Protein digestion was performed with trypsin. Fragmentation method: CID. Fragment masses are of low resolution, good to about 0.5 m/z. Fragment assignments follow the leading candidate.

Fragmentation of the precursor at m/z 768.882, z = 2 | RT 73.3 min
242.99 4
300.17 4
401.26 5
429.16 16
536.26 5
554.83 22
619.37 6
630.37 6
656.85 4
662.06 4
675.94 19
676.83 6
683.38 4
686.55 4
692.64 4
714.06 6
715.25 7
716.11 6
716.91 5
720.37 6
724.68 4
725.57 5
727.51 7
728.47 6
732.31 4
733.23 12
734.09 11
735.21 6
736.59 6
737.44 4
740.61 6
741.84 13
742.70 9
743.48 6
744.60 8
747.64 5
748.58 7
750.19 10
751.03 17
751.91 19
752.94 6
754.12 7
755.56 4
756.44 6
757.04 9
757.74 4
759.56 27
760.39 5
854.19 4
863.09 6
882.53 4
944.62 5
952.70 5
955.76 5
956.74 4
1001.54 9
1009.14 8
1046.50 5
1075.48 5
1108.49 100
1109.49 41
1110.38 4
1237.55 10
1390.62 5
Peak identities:
ion	m/z
b3	300.17
a4	401.26
b4	429.16
y4	536.26
y9++	554.83
y10++	619.37
y11++	675.94
y5	683.38
precursor-H2O++	759.56
b8	854.19
y7	882.53
b9	1001.54
y9	1108.49
y9 isotope	1109.49
y10	1237.55
b12	1390.62
Assignment: GELEPEQAFELFK
Confidence: 99%
Mods: none
Formula: C71H105N15O23
Matched intensity: 47%
Order taken from the database: G1-E2, P5-E6, Q7-A8, E10-F12